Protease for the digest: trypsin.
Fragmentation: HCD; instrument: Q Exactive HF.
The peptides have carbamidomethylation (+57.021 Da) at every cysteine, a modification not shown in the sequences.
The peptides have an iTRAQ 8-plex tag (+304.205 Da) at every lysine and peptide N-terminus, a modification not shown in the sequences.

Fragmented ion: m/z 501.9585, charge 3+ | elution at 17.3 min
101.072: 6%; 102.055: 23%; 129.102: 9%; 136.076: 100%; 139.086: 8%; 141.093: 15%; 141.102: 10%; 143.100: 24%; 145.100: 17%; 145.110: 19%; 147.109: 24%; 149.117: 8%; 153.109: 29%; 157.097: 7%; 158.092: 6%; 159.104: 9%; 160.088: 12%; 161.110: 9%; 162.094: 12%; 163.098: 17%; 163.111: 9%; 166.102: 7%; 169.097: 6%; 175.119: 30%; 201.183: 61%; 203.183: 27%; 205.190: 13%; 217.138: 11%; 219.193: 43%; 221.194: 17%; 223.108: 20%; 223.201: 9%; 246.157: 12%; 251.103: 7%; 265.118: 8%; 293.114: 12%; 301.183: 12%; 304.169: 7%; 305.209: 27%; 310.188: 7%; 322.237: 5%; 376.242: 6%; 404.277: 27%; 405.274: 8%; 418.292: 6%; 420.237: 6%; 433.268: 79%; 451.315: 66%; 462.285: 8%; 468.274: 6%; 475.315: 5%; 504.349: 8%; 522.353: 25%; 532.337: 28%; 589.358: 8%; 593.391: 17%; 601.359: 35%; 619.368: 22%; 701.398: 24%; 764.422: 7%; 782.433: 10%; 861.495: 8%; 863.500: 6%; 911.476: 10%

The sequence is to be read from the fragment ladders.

The precursor ion (m/z 501.9585, charge 3+) has a neutral mass of 1502.854 Da.

Reading from the C-terminal end, the y series starts at water plus a proton (19.018):
y1 451.315: +432.297 = K(+304.21)
y2 522.353: +71.038 = A
y3 593.391: +71.038 = A
Gap between the last y ion and the whole peptide (MH+): 910.47 = a stretch of undetermined residues

Here is the b series, read from the N-terminus and starting from a proton (1.007):
b1 433.268: +432.261 = Q with the terminal +304.21
b2 532.337: +99.069 = V
b3 619.368: +87.031 = S
b4 782.433: +163.065 = Y
b5 911.476: +129.043 = E
From the end of the b ladder to the whole peptide (MH+, less water): 574.37 = a stretch of undetermined residues

Record: peptide QVSYEAAK, matched; mass 1502.855 Da, calculated.

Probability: 99%
Fragment annotation: [(101.072, "imm(Q)"), (102.055, "imm(E)"), (136.076, "imm(Y)"), (305.209, "cleaved tag"), (405.274, "a1"), (433.268, "b1"), (451.315, "y1"), (522.353, "y2"), (532.337, "b2"), (593.391, "y3"), (601.359, "b3-H2O"), (619.368, "b3"), (764.422, "b4-H2O"), (782.433, "b4"), (911.476, "b5")]